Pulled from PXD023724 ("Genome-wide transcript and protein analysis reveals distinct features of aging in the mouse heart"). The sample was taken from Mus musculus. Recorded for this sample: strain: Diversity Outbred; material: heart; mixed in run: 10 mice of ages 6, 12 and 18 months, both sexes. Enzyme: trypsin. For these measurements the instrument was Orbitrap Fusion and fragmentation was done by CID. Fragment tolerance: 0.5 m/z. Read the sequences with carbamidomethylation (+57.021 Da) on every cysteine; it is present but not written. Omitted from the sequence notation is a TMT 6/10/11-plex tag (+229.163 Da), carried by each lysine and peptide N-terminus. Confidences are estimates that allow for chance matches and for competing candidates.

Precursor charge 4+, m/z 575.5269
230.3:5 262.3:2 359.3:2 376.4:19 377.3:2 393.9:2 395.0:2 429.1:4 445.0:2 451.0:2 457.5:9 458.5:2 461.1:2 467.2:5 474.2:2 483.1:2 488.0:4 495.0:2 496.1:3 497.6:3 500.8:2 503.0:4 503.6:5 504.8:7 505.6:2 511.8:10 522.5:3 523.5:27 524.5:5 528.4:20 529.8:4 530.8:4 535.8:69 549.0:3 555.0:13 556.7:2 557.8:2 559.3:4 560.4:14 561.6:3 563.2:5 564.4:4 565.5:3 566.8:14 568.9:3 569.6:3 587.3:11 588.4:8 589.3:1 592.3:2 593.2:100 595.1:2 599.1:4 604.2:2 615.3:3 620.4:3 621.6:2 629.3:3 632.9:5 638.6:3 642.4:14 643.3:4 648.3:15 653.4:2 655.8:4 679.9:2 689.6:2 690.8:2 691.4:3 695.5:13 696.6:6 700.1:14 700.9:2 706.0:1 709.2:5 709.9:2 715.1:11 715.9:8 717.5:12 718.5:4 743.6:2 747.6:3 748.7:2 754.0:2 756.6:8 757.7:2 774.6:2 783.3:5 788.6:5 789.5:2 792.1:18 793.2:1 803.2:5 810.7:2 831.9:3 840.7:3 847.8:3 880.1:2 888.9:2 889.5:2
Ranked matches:
1) LNMEAINYMAADGDFK with a calcium ion in place of two protons (+37.947 Da) (unlocalised), probability 90%
Taxon: Mus musculus; Neutral mass: 2298.078 Da
Assignments:
y1 376.4
y1 M+1 377.3
b2 457.5
b2 M+1 458.5
y2 523.5
y2 M+1 524.5
a3 560.4
y3-H2O 620.4
y4 695.5
y4 M+1 696.6
y10++ 700.1
b4 717.5
b4 M+1 718.5
y11++ 756.6
b5 788.6
b5 M+1 789.5
y12++ 792.1